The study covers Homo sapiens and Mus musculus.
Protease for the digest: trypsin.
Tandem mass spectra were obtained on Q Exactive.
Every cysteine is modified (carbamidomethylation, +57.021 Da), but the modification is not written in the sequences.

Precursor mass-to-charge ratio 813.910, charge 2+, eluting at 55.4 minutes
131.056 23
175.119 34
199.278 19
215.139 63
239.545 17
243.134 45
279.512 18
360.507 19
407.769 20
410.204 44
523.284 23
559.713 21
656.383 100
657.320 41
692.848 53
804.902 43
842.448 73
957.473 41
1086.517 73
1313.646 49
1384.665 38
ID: ELAGGLEDGEPQQKR
Conf.: near certain, 99%
Modifications: none | Matched intensity: 79% | Bond coverage: 7 of 14 | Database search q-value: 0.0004 | Species: Homo sapiens | Observed mass: 1625.805 Da | Residues the ladder does not order: E1-L2, G4-L6, G9-E10, P11-K14
Fragment assignments: y1 = 175.119, a2 = 215.139, b2 = 243.134, b5-H2O = 410.204, b6-H2O = 523.284, y5 = 656.383, y12^2+ = 657.320, y13^2+ = 692.848, precursor-H2O^2+ = 804.902, y7 = 842.448, y8 = 957.473, y9 = 1086.517, y12 = 1313.646